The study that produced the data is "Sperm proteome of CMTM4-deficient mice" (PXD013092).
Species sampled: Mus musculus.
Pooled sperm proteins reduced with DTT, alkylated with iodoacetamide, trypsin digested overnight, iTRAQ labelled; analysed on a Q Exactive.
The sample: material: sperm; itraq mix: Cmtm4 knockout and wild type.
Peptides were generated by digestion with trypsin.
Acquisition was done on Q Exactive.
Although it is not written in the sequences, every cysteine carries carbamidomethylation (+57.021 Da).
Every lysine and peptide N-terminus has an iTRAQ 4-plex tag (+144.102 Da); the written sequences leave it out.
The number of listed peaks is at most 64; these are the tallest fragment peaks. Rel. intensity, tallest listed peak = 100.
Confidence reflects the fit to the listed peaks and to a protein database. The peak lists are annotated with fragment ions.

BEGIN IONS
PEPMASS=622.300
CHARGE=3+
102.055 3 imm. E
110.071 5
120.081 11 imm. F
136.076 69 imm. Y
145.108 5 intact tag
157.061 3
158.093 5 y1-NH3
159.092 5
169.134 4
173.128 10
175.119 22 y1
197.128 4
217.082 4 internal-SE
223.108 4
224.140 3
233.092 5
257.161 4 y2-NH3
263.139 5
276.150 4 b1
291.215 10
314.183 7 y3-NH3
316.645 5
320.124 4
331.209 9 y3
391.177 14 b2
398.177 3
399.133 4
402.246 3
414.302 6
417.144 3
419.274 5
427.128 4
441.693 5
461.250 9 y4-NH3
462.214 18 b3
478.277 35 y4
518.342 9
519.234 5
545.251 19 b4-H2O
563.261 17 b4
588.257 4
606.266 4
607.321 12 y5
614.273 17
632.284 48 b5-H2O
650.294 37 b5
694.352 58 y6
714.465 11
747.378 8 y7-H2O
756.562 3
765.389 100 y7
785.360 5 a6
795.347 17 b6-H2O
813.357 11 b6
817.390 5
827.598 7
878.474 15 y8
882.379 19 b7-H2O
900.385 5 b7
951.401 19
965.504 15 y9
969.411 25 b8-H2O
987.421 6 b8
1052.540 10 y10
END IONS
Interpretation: MDATSYSSIASEFGVR
P(correct): 0.99
Molecular formula: C77[13C]3H125N20[15N]O28S
Explained intensity: 78%
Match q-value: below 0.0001
Source protein: Protein disulfide-isomerase TMX3 (Tmx3, Q8BXZ1)
Position in protein: 85-100
Protein's organism: Mus musculus
Precursor neutral mass: 1863.878 Da
Stretches of unproven order: G14-V15